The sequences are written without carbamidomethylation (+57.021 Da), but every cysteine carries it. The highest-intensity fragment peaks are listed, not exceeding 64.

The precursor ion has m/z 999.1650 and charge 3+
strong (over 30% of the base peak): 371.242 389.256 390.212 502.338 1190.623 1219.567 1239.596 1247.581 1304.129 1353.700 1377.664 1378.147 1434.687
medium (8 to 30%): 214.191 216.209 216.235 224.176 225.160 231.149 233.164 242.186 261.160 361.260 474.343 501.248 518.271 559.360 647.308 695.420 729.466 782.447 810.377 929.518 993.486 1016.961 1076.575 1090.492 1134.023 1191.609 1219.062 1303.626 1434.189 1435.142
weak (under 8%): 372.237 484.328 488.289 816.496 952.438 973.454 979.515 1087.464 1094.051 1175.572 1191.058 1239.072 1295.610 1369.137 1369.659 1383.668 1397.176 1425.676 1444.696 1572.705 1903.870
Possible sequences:
- KLFIGGLSFETTEESLRNYYEQWGK	99%
Modifications: none
Explained intensity: 69%
Bond coverage: 15 of 24
From protein: Heterogeneous nuclear ribonucleoproteins A2/B1 (HNRNPA2B1, P22626)
Observed mass: 2994.473 Da
Order taken from the database: G6-L7, T11-R17, W23-K25
Identified fragments: {"y3": 390.21, "y4": 518.27, "y5": 647.31, "y6": 810.38, "y7": 973.45, "y8": 1087.46, "y15": 1903.87, "y15++": 952.44, "y16++": 1016.96, "y17++": 1090.49, "y18++": 1134.02, "y20++": 1219.06, "y21++": 1247.58, "y22++": 1304.13, "y23++": 1377.66, "y24++": 1434.19, "b2": 242.19, "b3": 389.26, "b4": 502.34, "b5": 559.36, "b7": 729.47, "b8": 816.50, "b21++": 1239.60, "b22++": 1303.63, "y4-NH3": 501.25, "y11-H2O": 1425.68, "y21-NH3++": 1239.07, "y22-NH3++": 1295.61, "y23-NH3++": 1369.14, "b2-H2O": 224.18, "b2-NH3": 225.16, "b3-H2O": 371.24, "b4-H2O": 484.33, "a2": 214.19, "a3": 361.26, "a4": 474.34, "prec-NH3+++": 993.49, "LF-CO internal": 233.16, "LF internal": 261.16, "y20++ isotope": 1219.57, "y24++ isotope": 1434.69}
Probably co-isolated: ATENDIYNFFSPLNPVR/2 at m/z 998.99, with y6 695.42, y7 782.45, y8 929.52, y10 1190.62, y11 1353.70

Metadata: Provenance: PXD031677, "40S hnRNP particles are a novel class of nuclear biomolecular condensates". The sample under study is from Homo sapiens. Protease: trypsin.